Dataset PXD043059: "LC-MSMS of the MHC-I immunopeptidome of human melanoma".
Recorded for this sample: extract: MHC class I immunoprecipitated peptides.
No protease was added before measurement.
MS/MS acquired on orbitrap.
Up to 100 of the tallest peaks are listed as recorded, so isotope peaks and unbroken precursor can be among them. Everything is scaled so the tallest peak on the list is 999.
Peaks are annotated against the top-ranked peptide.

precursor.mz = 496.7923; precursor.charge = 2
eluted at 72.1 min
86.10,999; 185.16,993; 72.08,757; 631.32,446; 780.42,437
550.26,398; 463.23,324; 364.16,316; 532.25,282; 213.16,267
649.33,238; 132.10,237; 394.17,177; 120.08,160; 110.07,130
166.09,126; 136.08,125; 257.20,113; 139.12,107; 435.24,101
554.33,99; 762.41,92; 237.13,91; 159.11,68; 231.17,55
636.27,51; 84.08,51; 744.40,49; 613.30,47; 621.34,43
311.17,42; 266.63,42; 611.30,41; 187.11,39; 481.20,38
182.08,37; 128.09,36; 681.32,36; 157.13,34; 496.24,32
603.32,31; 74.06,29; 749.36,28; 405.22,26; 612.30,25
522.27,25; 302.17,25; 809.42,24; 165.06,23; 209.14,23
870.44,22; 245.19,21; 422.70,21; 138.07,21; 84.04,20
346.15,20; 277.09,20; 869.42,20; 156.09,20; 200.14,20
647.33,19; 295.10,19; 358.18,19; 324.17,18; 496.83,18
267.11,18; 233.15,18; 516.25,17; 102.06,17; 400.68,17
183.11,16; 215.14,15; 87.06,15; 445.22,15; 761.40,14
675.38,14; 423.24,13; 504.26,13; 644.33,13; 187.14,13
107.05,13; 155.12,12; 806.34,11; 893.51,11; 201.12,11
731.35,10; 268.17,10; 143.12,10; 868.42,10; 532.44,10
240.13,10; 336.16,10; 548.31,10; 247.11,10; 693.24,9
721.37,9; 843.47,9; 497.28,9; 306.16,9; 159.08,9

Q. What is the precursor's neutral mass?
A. 991.570 Da, where the mass equals 2 times (m/z − 1.00728).

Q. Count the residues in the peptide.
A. The peptide is 9 residues long.

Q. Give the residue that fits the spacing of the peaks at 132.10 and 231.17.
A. That is a gap of 99.07, so it matches valine (V) (residue mass 99.07).

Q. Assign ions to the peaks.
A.
| m/z | ion |
|---|---|
| 132.10 | y1 |
| 231.17 | y2 |
| 554.33 | y5 |
| 780.42 | y7 |
| 893.51 | y8 |
| 213.16 | b2 |
| 675.38 | b6 |
| 762.41 | b7 |
| 744.40 | b7-18 |
| 843.47 | b8-18 |
| 185.16 | a2 |
| 159.11 | VS-28 internal |
| 187.11 | VS internal |
| 209.14 | HV-28 internal |
| 237.13 | HV internal |
| 267.11 | EH internal |
| 306.16 | HVS-18 internal |
| 324.17 | HVS internal |
| 346.15 | PEH-18 internal |
| 364.16 | PEH internal |
| 423.24 | HVSV internal |
| 463.23 | PEHV internal |
| 550.26 | PEHVS internal |
| 649.33 | PEHVSV internal |
| 72.08 | V immonium |
| 84.04 | E-18 immonium |
| 86.10 | L/I immonium |
| 102.06 | E immonium |
| 110.07 | H immonium |

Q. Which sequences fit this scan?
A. VLPEHVSVL (0.99)